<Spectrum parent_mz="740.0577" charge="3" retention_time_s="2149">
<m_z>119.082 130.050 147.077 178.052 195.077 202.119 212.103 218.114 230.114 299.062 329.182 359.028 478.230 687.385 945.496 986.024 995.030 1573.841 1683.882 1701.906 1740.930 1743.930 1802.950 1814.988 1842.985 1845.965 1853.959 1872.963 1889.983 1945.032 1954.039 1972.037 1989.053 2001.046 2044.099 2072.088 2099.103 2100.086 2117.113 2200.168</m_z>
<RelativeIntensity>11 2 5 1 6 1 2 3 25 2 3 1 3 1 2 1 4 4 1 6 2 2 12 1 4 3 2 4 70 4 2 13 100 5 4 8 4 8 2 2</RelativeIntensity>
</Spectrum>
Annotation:
147.08 → y1
218.11 → y2
478.23 → y4
687.39 → y11^2
1573.84 → y13
1701.91 → y14
1802.95 → y15
1889.98 → y16
945.50 → y16^2
1989.05 → y17
995.03 → y17^2
2117.11 → y18
230.11 → b2
329.18 → b3
1740.93 → b15
2001.05 → b17
2072.09 → b18
130.05 → y1-NH3
1683.88 → y14-H2O
1872.96 → y16-NH3
1972.04 → y17-NH3
986.02 → y17-H2O^2
2099.10 → y18-H2O
2100.09 → y18-NH3
212.10 → b2-H2O
202.12 → a2
2044.10 → a18
Match: TQVSTQAEQLRRQLTPYAQ [0.99]
PTMs: none; Calculated mass: 2217.1502 Da; Bond coverage: 10 of 18; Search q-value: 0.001

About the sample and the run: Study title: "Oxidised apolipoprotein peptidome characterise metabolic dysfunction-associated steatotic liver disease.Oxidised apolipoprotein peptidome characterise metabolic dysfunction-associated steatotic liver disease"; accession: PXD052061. Organism(s): Homo sapiens. Which protease was used? None; the peptides were measured undigested. The data come from Q Exactive.